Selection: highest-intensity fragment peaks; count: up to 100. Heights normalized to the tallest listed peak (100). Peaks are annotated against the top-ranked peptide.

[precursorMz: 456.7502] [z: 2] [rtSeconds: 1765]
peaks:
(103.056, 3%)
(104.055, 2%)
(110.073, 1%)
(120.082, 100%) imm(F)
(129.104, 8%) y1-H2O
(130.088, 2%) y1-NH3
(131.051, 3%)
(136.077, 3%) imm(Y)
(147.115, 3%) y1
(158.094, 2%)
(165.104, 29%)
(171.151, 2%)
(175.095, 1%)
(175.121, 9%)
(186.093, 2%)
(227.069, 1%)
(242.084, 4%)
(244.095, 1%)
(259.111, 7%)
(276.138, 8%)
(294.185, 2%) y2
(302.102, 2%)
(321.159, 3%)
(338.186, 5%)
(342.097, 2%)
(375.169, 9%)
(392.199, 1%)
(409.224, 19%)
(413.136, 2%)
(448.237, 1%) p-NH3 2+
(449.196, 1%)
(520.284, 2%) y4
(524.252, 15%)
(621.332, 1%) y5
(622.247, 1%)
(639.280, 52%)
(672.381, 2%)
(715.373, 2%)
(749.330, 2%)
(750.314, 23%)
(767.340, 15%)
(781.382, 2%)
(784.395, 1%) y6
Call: KYTPEFK, probability 0.99
Modified residues: none
Formula: C44H65N9O12
Calculated mass: 911.4753 Da
Mass error: +11.6 ppm
Matched intensity: 35%
Bond coverage: 5 of 6
Species: Leuconostoc gasicomitatum
Likely co-fragmented peptide: FQDDAYR, 2+, precursor 457.71. Ions: y1 175.121, b2 276.138, y2 338.186, y3 409.224, y4 524.252, y5 639.280, y6 767.340

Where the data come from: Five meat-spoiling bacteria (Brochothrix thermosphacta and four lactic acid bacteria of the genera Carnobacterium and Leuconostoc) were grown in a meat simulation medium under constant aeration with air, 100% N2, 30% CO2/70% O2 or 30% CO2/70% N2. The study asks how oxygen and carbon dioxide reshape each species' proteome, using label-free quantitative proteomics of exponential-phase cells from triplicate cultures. Experimental condition: material: bacterial cells; medium: meat simulation medium; time: exponential growth phase. For digestion, trypsin was used. Precursors were fragmented using HCD; instrument: Q Exactive HF-X.